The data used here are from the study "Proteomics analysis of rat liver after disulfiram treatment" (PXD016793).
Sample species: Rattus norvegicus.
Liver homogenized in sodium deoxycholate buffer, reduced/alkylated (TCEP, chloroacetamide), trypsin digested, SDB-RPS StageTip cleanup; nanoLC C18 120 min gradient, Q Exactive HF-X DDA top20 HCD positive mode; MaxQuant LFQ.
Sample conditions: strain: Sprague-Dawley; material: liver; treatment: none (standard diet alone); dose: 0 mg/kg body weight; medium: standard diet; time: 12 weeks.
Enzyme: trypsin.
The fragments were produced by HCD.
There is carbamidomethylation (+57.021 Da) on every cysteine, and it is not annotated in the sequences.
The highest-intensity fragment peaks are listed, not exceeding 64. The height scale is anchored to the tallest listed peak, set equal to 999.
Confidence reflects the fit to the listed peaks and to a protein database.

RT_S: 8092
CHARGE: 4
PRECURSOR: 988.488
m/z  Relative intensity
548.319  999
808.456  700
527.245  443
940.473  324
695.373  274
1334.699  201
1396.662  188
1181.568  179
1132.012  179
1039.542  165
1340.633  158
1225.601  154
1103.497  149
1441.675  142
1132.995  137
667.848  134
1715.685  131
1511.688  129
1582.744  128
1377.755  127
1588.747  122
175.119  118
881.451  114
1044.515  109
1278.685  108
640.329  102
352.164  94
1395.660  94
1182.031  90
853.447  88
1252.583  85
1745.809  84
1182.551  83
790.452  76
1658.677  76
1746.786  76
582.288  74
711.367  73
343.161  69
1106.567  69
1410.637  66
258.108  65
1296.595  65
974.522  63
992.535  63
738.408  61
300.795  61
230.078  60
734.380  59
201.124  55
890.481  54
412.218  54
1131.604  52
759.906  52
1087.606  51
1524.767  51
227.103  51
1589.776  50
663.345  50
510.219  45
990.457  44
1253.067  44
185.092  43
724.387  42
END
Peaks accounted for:
ion	m/z
y1	175.119
y4	548.319
y5	663.345
y6	734.380
y7	881.451
y8	1044.515
y9	1181.568
y10	1296.595
y11	1410.637
y12	1511.688
y13	1582.744
y14	1745.809
y16 2+	990.457
y18 2+	1103.497
y19 2+	1132.012
y22 2+	1252.583
b5	582.288
b6	695.373
b7	808.456
b9	992.535
b12	1334.699
b12 2+	667.848
b13 2+	724.387
b14 2+	759.906
b7-H2O	790.452
b9-H2O	974.522
b10-H2O	1087.606
PS internal	185.092
SI internal	201.124
PE internal	227.103
ND internal	230.078
IND internal	343.161
PSIN internal	412.218
PSIND internal	527.245
PSINDI internal	640.329
ID: TITHELLPSINDIAAVGPESFYATNDHYFADPYLR
Reliability: confident
PTMs: none
Chemical formula: C181H264N44O56
Calculated monoisotopic mass: 3949.9163 Da
Explained intensity: 63%
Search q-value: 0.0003
Source protein: Serum paraoxonase/arylesterase 1 (Pon1, P55159)
Protein's organism: Rattus norvegicus
Order not fixed by the main ion series: T1-E5, P8-S9, I10-D12, A15-V16, P18-E19, S20-F21, P32-L34